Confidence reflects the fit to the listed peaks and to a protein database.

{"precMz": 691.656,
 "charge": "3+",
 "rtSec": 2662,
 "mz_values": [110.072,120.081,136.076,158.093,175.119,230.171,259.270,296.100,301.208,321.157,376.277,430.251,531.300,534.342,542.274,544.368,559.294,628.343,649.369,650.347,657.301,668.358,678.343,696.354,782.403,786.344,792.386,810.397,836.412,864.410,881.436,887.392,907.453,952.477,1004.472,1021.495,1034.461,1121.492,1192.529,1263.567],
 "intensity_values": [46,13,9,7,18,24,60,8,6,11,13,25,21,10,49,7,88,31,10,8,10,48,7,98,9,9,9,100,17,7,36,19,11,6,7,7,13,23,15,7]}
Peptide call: [+229.1629]-AEEHNAASFTEDGFYR
ID confidence: very strong, 99%
Modifications: a TMT 6/10/11-plex tag on the N-terminus; Chemical formula: C88[13C]4H130N23[15N]O31; Calculated mass: 2071.9438 Da; Intensity explained: 80%; Observed mass: 2071.946 Da; Order not shown by the fragments: G13-Y15
Annotation: immonium H (110.072), immonium F (120.081), immonium Y (136.076), y1-NH3 (158.093), y1 (175.119), tag ion (230.171), b1 (301.208), y2-NH3 (321.157), b2 (430.251), a3 (531.300), y4 (542.274), b3 (559.294), y5 (657.301), a4 (668.358), b4-H2O (678.343), b4 (696.354), a5 (782.403), y6 (786.344), b5-H2O (792.386), b5 (810.397), b6-NH3 (864.410), b6 (881.436), y7 (887.392), b7 (952.477), b8-H2O (1021.495), y8 (1034.461), y9 (1121.492), y10 (1192.529), y11 (1263.567)

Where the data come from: The sample analysed here came from Bacillus subtilis PY79. Digestion enzyme: trypsin. The spectra were recorded on Orbitrap Fusion.